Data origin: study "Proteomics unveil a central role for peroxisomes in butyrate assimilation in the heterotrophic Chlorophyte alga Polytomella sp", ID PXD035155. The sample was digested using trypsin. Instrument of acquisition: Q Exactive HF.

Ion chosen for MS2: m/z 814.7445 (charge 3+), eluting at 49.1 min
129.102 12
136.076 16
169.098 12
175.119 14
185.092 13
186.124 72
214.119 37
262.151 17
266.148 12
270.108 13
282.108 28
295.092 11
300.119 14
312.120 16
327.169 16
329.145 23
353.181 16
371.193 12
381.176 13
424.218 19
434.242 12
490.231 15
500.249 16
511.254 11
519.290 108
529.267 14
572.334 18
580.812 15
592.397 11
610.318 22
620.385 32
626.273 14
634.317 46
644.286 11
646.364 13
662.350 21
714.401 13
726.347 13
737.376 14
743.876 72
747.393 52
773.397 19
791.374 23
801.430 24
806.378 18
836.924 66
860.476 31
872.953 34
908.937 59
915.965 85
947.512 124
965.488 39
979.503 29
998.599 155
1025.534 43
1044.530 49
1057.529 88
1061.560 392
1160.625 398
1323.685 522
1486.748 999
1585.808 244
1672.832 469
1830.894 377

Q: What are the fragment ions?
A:
mz,ion
175.12,y1 +R
262.15,y2 +S
519.29,y4 +KE
634.32,y5 +D
747.39,y6 +L
860.48,y7 +L
947.51,y8 +S
1061.56,y9 +N
1160.63,y10 +V
580.81,y10 2+
1323.69,y11 +Y
662.35,y11 2+
1486.75,y12 +Y
743.88,y12 2+
1585.81,y13 +V
1672.83,y14 +S
836.92,y14 2+
1830.89,y16 +SA
915.97,y16 2+
965.49,y17 2+ +V
1057.53,y19 2+ +PS
214.12,b2 +NV
329.15,b3 +D
1044.53,y9-NH3
312.12,b3-NH3
186.12,a2
185.09,internal PS
282.11,internal DPS-H2O
300.12,internal DPS
371.19,internal PSVS
136.08,immonium Y

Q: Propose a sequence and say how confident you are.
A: NVDPSVSASVYYVNSLLDKESR (99%)

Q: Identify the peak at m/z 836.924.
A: The ion at m/z 836.924 is y14 2+, corresponding to the last 14 residues (SVYYVNSLLDKESR), charge 2+.

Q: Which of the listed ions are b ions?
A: b2 and b3.

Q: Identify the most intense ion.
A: The peak at m/z 1486.748 comes from y12, that is, the last 12 residues (YYVNSLLDKESR), charge 1+.